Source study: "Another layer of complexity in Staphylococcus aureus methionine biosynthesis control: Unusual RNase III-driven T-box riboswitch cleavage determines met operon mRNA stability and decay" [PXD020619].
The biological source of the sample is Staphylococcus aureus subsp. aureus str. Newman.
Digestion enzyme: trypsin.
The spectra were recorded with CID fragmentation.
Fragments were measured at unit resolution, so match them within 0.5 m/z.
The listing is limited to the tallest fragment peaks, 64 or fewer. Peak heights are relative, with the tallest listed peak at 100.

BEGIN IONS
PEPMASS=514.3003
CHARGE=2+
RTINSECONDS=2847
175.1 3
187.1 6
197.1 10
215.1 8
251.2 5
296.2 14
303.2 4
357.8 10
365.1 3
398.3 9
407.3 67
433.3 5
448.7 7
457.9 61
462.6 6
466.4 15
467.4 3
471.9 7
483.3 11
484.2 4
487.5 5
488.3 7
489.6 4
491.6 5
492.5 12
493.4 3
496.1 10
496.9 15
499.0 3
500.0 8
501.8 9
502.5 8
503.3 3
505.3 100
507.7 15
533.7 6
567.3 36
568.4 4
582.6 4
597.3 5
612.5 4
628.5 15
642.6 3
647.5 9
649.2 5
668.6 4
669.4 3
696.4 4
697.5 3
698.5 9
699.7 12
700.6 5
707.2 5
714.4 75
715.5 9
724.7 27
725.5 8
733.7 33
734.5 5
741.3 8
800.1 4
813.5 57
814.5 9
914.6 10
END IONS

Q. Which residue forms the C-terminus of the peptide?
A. R, arginine.

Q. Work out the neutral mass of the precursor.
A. 1026.586 Da. Working: subtract the proton mass 1.00728 from the m/z, then multiply by 2.

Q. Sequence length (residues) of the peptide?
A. 8 residues long.

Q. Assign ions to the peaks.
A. 175.1 y1 +R, 303.2 y2 +K, 466.4 y3 +Y, 567.3 y4 +T, 714.4 y5 +F, 357.8 y5 2+, 813.5 y6 +V, 407.3 y6 2+, 914.6 y7 +T, 457.9 y7 2+, 215.1 b2 +IT, 696.4 y5-H2O, 398.3 y6-H2O 2+, 197.1 b2-H2O, 296.2 b3-H2O, 187.1 a2, 433.3 a4, 505.3 p-H2O 2+, 467.4 y3 iso1, 568.4 y4 iso1, 715.5 y5 iso1, 814.5 y6 iso1

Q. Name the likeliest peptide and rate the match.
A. ITVFTYKR, 99%

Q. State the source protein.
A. Large ribosomal subunit protein bL21 (rplU, A6QHI9), residues 71 to 78.

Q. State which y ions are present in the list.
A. y1, y2, y3, y4, y5, y6 and y7.

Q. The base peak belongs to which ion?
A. That's p-H2O 2+ at m/z 505.3, in other words the whole peptide after loss of water.